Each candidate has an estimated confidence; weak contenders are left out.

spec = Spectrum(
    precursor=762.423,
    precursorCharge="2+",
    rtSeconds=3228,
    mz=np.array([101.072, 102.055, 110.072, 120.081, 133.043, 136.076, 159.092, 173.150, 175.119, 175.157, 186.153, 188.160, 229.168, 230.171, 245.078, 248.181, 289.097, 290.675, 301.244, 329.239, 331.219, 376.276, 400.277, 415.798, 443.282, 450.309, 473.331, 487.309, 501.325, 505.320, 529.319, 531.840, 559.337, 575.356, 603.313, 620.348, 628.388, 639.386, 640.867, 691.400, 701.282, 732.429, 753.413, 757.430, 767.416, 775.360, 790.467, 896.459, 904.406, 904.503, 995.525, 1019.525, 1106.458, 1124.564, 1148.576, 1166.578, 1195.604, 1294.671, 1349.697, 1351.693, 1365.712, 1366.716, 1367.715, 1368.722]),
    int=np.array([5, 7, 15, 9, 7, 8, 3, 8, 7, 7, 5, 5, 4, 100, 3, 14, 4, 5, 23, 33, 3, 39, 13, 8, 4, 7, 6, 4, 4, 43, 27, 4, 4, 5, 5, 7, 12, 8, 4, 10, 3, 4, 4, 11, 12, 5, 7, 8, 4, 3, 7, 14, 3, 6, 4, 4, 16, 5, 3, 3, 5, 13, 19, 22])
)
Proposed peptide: [TMT6plex]-VAEVEFDEK[TMT6plex]
Posterior probability: 0.99
Other contenders: none close
Mods: a TMT 6/10/11-plex tag on the N-terminus and a TMT 6/10/11-plex tag on K9
Molecular formula: C63[13C]8H112N12[15N]2O22
Intensity explained: 61%
Cleavages seen: 8 of 8
Protein match: Glutathione S-transferase (LOC100707162, A0A669EXM3)
Species: Oreochromis niloticus
Precursor neutral mass: 1522.831 Da
Specificity: one end was not made by the enzyme
Residues the ladder does not order: none
Fragment matches: 376.276 [y1] | 505.320 [y2] | 620.348 [y3] | 767.416 [y4] | 896.459 [y5] | 995.525 [y6] | 1124.564 [y7] | 1195.604 [y8] | 329.239 [b1] | 400.277 [b2] | 529.319 [b3] | 628.388 [b4] | 757.430 [b5] | 904.503 [b6] | 1019.525 [b7] | 1148.576 [b8] | 487.309 [y2-H2O] | 301.244 [a1] | 501.325 [a3] | 753.413 [precursor-H2O 2+] | 245.078 [internal-DE] | 102.055 [Imm-E] | 120.081 [Imm-F] | 230.171 [intact tag]

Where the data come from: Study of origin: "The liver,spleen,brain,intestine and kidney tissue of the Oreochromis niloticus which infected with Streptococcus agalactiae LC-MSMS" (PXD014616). The material is from Oreochromis niloticus niloticus. Sample details: fraction: 5. Proteolytic enzyme: trypsin. Which instrument and fragmentation? Q Exactive and HCD.